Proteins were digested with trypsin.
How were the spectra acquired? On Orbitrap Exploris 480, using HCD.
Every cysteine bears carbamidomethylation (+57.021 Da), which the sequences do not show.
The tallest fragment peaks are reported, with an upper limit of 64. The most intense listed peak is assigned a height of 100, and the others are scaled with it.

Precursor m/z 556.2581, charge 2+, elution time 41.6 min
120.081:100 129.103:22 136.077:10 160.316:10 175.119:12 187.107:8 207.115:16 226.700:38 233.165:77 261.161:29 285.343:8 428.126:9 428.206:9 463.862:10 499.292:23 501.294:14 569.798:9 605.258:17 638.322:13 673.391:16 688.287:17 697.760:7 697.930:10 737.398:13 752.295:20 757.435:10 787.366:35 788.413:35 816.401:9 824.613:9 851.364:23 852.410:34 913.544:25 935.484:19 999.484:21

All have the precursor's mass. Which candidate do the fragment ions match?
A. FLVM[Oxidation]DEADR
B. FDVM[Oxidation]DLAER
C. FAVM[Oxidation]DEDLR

A.

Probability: 0.99
Peak annotations: 175.119 [y1] | 605.258 [y5] | 752.295 [y6] | 851.364 [y7] | 261.161 [b2] | 787.366 [y7-64] | 233.165 [a2] | 120.081 [imm. F]